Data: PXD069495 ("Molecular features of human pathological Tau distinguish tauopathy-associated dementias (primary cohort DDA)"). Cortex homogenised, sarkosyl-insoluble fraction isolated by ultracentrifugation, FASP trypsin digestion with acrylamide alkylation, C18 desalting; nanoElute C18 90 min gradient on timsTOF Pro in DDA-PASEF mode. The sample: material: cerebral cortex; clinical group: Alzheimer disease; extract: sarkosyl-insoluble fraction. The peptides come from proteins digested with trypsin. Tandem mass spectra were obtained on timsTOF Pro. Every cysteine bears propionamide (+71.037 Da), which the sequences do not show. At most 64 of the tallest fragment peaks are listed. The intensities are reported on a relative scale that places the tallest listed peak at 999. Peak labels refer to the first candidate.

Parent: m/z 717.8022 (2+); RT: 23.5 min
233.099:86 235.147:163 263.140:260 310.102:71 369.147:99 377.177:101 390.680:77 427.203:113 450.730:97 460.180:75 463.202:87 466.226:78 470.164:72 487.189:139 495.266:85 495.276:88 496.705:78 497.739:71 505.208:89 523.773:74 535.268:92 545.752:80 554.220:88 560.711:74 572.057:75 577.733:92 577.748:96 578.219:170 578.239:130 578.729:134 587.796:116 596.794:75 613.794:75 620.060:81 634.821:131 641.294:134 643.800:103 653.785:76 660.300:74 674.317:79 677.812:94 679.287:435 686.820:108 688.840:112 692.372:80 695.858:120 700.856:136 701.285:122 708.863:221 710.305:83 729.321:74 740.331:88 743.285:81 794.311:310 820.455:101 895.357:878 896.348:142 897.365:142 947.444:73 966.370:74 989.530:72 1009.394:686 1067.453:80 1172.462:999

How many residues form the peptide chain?
It has 11 residues.

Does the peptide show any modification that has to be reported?
No, nothing to report.

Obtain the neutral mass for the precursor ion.
Multiplying (m/z − 1.00728) by 2 gives a neutral mass of 1433.590 Da.

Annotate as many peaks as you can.
y(9) at 1172.462; y(7) at 895.357; y(8) at 1009.394; y(5) at 679.287; y(6) at 794.311; b(2) at 263.140; y(9)-NH3++ at 578.219; a(2) at 235.147; b(5) at 641.294; y(4) at 578.239; y(9)-H2O++ at 577.733; y(8)++ at 505.208; y(3) at 463.202

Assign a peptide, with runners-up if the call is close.
YVYNTDTDNCR (almost certain)

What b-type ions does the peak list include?
b2 and b5.

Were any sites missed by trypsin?
Zero missed sites.

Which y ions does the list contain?
y3, y4, y5, y6, y7, y8 and y9.